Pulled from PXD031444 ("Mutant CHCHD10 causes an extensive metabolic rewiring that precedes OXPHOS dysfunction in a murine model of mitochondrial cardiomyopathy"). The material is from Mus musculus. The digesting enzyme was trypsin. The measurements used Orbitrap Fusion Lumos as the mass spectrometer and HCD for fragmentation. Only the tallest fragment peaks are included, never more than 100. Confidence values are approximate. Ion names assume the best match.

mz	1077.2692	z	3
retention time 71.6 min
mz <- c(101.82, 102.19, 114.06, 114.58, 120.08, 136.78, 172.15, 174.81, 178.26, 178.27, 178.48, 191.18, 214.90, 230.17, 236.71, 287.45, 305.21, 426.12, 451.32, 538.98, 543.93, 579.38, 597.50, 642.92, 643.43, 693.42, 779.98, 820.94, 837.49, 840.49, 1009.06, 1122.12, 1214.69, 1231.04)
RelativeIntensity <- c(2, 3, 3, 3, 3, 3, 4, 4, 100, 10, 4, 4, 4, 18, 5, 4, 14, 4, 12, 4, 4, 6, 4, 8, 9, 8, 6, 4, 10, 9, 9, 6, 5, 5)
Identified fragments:
451.32: y(1)
579.38: y(2)
693.42: y(3)
840.49: y(4)
1214.69: y(7)
642.92: b(3)^2+
1122.12: b(12)^2+
120.08: imm(F)
305.21: intact tag
643.43: b(3)^2+ iso1
ID: (tmtpro)-K(tmtpro)K(tmtpro)DASDDLDDLNFFNQK(tmtpro) [good, 90%]
Modifications: a TMTpro tag on the N-terminus, a TMTpro tag on K1, a TMTpro tag on K2 and a TMTpro tag on K17 | Elemental formula: C119[13C]28H233N27[15N]8O44 | Theoretical neutral mass: 3228.7773 Da | Source protein: Eukaryotic translation initiation factor 2 subunit 2 (Eif2s2, Q99L45) | Protein positions: 63-79 | Protein's organism: Mus musculus